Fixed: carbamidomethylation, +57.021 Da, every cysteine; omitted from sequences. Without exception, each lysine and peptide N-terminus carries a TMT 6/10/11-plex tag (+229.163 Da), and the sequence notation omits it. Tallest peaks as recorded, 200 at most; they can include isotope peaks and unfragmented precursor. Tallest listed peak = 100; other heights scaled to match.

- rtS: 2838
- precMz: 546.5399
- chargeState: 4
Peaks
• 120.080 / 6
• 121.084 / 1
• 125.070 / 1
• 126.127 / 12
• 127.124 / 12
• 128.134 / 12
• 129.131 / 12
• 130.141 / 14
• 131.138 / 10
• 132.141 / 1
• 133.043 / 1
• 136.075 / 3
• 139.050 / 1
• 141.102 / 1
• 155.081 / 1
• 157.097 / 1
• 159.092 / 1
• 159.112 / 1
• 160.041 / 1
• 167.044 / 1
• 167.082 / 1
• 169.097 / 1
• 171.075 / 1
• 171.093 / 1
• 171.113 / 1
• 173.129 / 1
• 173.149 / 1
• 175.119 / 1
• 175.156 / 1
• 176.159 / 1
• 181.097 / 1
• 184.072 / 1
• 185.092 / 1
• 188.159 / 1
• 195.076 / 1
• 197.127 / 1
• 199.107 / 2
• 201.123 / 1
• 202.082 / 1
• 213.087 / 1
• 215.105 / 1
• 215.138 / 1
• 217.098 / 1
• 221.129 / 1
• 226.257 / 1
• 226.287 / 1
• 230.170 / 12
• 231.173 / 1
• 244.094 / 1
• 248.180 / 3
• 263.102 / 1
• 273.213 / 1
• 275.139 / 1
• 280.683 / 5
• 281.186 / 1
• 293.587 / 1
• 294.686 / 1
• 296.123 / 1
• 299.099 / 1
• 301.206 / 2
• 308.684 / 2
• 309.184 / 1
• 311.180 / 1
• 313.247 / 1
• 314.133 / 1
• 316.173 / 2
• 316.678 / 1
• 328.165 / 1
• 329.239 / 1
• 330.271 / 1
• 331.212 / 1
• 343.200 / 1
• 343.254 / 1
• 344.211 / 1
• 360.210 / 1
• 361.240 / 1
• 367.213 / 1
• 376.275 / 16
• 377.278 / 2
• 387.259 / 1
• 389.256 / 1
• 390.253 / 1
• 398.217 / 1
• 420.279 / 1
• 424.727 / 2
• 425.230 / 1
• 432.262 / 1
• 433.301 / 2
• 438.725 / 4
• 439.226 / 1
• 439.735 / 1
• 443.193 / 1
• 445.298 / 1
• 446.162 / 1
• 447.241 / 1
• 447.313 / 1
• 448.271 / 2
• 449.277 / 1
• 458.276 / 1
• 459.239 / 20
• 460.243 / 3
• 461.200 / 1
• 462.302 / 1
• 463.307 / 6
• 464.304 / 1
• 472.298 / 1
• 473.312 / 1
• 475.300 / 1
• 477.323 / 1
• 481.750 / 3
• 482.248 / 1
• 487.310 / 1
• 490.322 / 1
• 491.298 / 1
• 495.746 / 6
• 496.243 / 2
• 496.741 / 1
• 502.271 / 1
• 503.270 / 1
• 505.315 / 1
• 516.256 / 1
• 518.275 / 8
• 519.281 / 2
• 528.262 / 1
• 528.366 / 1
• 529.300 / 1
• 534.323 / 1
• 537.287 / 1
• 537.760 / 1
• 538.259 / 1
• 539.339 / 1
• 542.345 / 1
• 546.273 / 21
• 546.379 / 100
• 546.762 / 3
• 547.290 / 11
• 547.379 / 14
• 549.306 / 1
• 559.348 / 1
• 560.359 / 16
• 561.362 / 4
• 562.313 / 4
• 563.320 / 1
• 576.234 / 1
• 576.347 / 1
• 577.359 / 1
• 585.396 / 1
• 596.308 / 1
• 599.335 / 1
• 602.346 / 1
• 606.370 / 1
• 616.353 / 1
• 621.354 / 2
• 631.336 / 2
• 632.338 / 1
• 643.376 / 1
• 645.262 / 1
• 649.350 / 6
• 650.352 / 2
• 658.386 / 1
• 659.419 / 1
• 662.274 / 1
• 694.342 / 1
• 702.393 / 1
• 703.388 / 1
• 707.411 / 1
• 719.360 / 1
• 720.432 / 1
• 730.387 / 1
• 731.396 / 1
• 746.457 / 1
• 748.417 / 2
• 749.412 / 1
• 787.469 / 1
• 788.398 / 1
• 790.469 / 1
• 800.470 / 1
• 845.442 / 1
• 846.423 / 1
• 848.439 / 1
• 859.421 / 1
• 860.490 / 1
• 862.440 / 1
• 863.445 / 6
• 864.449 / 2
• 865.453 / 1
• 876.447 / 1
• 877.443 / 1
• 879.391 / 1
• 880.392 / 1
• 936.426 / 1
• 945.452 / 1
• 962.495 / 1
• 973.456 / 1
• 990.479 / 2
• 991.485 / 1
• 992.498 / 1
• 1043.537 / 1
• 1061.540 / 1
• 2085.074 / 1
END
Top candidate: AFNSVDPTFDNSVPSK
Estimated confidence: very high, 99%
Calculated mass: 2182.1312 Da
Error: -0.3 ppm
Matched intensity: 41%
Bond coverage: 11 of 15
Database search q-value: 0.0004
Neutral mass: 2182.130 Da
Order not fixed by the main ion series: P7-T8, F9-N11, S12-V13
Peak assignments: 120.080 -> imm F; 121.084 -> imm F isotope; 126.127 -> reporter; 127.124 -> reporter; 128.134 -> reporter; 129.131 -> reporter; 130.141 -> reporter; 131.138 -> reporter; 132.141 -> reporter isotope; 157.097 -> internal-PS-CO; 167.082 -> internal-PS-H2O; 171.113 -> internal-PT-CO; 181.097 -> internal-PT-H2O; 184.072 -> internal-NS-H2O; 185.092 -> internal-PS; 197.127 -> internal-VP; 199.107 -> internal-PT; 202.082 -> internal-NS; 213.087 -> internal-DP; 230.170 -> tag ion; 231.173 -> tag ion isotope; 263.102 -> internal-FD; 273.213 -> a1; 280.683 -> y3^2+; 281.186 -> y3^2+ isotope; 296.123 -> internal-DPT-H2O; 301.206 -> b1; 314.133 -> internal-DPT; 376.275 -> y1; 377.278 -> y1 isotope; 420.279 -> a2; 445.298 -> y2-H2O; 448.271 -> b2; 449.277 -> b2 isotope; 461.200 -> internal-DPTF; 463.307 -> y2; 534.323 -> a3; 542.345 -> y3-H2O; 560.359 -> y3; 561.362 -> y3 isotope; 562.313 -> b3; 563.320 -> b3 isotope; 621.354 -> a4; 631.336 -> b4-H2O; 632.338 -> b4-H2O isotope; 649.350 -> b4; 650.352 -> b4 isotope; 662.274 -> internal-PTFDNS; 746.457 -> y5; 748.417 -> b5; 846.423 -> b6-NH3; 863.445 -> b6; 864.449 -> b6 isotope; 865.453 -> b6 2nd isotope; 1043.537 -> b8-H2O; 1061.540 -> b8

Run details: Species: Homo sapiens. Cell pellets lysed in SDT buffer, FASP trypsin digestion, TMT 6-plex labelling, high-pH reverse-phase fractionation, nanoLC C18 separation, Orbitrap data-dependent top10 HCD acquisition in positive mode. Experimental condition: strain: SaOS-2; material: osteosarcoma cells; tmt mix: MST4 overexpression and empty vector control, three replicates each. The peptides come from proteins digested with trypsin. Mass spectrometer: Orbitrap Fusion. Fragmentation method: HCD.